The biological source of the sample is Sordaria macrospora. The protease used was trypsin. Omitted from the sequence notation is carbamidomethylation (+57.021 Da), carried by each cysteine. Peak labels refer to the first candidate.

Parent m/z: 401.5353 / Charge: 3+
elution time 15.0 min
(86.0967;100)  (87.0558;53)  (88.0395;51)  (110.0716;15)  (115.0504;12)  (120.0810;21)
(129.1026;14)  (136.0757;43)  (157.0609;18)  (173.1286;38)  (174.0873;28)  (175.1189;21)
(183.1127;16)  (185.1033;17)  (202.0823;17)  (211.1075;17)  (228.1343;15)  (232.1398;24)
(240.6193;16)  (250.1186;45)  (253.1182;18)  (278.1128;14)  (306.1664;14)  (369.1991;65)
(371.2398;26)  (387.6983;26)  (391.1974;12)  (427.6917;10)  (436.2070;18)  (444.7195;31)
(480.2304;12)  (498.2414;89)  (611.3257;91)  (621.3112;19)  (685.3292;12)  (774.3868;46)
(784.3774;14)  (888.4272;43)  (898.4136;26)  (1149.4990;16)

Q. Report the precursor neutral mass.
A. 1201.584 Da; that is (m/z − 1.00728) times 3.

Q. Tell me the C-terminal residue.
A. Residue: arginine (R).

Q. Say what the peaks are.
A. {"175.12": "y1", "232.14": "y2", "369.20": "y3", "185.10": "y3++", "498.24": "y4", "611.33": "y5", "306.17": "y5++", "774.39": "y6", "387.70": "y6++", "888.43": "y7", "444.72": "y7++", "202.08": "b2", "480.23": "y4-H2O", "240.62": "y4-H2O++", "436.21": "y7-NH3++", "87.06": "a1", "174.09": "a2", "228.13": "int IN", "250.12": "int NY-CO", "278.11": "int NY", "391.20": "int INY", "86.10": "L/I immonium", "110.07": "H immonium", "136.08": "Y immonium"}

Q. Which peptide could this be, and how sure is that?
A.
* NSINYLEHGR | secure

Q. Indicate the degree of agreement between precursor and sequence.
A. We calculate m/z 401.5353, so the error is +0.1 ppm.

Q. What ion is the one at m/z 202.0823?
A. At m/z 202.0823: b2, corresponding to the first 2 residues (NS), charge 1+.

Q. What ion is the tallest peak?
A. That peak, m/z 86.0967, is L/I immonium: the immonium ion of leucine or isoleucine.

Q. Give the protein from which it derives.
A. SNF2 protein (SMACR_05323, A0A8S8ZZ32), residues 237 to 246.